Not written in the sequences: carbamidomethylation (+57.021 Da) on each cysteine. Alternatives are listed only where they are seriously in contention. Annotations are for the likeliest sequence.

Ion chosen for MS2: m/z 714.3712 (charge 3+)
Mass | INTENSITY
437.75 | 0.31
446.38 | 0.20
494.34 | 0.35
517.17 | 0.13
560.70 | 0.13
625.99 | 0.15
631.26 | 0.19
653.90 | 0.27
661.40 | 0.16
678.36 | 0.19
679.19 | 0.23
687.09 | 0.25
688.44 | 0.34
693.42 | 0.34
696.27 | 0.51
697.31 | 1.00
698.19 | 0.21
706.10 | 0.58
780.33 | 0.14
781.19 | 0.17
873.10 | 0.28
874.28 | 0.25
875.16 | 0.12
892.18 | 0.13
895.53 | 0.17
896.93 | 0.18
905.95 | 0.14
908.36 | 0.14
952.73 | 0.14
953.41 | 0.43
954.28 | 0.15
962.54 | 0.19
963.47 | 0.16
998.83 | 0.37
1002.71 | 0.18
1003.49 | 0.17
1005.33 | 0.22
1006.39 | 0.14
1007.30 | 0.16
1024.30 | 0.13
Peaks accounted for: {"y17 2+ or b17-H2O 2+": 953.41, "b9-H2O 2+": 494.34, "y6": 693.42, "b17 2+": 962.54, "y18 2+": 1002.71, "y16 2+": 895.53, "y7": 780.33, "y8": 908.36, "b16 2+": 905.95}
Sequence: HVDPENVTIIDQSPHQLAK (prob. 0.99)
Modified residues: none | Calculated monoisotopic mass: 2140.0913 Da | Error: +0.2 ppm | Intensity explained: 21% | Backbone bonds with an ion: 7 of 18 | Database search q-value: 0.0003 | Neutral mass: 2140.092 Da

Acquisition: Proteins were proteolysed with trypsin. The fragmentation method was CID. Fragment masses are of low resolution, good to about 0.5 m/z.